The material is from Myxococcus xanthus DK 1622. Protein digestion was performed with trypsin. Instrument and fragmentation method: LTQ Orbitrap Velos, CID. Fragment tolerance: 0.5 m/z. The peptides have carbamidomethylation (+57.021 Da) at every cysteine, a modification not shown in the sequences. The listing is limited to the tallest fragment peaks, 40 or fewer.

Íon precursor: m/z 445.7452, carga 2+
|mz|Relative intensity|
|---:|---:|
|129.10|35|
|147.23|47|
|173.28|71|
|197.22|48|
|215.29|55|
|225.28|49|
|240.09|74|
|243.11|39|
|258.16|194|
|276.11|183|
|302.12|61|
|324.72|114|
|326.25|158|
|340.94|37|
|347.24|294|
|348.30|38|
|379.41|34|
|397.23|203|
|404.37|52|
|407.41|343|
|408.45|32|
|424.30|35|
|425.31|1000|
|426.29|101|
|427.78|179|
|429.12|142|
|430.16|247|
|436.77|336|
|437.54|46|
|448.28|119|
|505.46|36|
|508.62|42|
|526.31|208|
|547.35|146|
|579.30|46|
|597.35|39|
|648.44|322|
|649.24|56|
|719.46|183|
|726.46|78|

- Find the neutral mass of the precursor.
  Neutral mass = 2 × (m/z − 1.00728) = 889.476 Da.

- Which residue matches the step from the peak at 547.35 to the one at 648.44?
  A gap of 101.09 fits threonine (T), residue mass 101.05.

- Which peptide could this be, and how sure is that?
  #1 EITVTAEK	99%

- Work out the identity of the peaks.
  147.23  y1
276.11  y2
347.24  y3
448.28  y4
547.35  y5
648.44  y6
324.72  y6^2
243.11  b2
129.10  y1-H2O
258.16  y2-H2O
326.25  b3-H2O
425.31  b4-H2O
526.31  b5-H2O
597.35  b6-H2O
726.46  b7-H2O
215.29  a2
436.77  p-H2O^2
426.29  b4-H2O+i
649.24  y6+i

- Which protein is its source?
  Glyceraldehyde-3-phosphate dehydrogenase (gapA, Q1D8J1), residues 72 to 79.

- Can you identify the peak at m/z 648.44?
  m/z 648.44 is identified as y6, representing the last 6 residues (TVTAEK), charge 1+.